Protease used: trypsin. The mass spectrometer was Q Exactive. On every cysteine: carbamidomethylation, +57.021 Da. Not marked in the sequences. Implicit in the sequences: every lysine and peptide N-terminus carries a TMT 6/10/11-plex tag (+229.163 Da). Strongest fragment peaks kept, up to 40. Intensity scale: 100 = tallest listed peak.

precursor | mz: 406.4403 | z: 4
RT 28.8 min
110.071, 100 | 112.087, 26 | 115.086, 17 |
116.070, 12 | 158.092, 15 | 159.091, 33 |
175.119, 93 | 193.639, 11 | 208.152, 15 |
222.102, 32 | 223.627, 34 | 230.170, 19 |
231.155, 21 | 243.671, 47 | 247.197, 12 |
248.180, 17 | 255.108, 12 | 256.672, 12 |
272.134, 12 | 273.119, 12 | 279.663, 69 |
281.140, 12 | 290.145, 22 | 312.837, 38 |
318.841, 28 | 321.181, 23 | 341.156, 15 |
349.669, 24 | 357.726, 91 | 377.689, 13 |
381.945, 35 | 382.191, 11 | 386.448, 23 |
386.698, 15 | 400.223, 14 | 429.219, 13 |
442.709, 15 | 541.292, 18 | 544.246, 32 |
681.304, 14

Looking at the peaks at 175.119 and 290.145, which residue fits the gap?
Difference 115.026, in line with aspartate (D) (residue mass 115.027).

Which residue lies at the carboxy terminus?
The residue is arginine (R).

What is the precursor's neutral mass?
1621.732 Da, where the mass equals 4 times (m/z − 1.00728).

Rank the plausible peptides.
RGDT(ph)WHDRDR
Chance of being right: 99%
Alternatives: none

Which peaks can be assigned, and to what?
110.07  immonium H
175.12  y1
279.66  b3++
381.95  p-H3PO4++++
223.63  y3++
159.09  immonium W
544.25  y4-NH3
112.09  immonium R-NH3
349.67  y5++
321.18  b4-H3PO4++
290.15  y2
230.17  whole tag
541.29  b3-NH3
442.71  y6++
341.16  y5-NH3++
158.09  y1-NH3
681.30  y5-NH3
429.22  y3-NH3
281.14  y4++
273.12  y2-NH3
272.13  y2-H2O
193.64  b1++

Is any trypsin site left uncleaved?
2, namely after R1 and R8.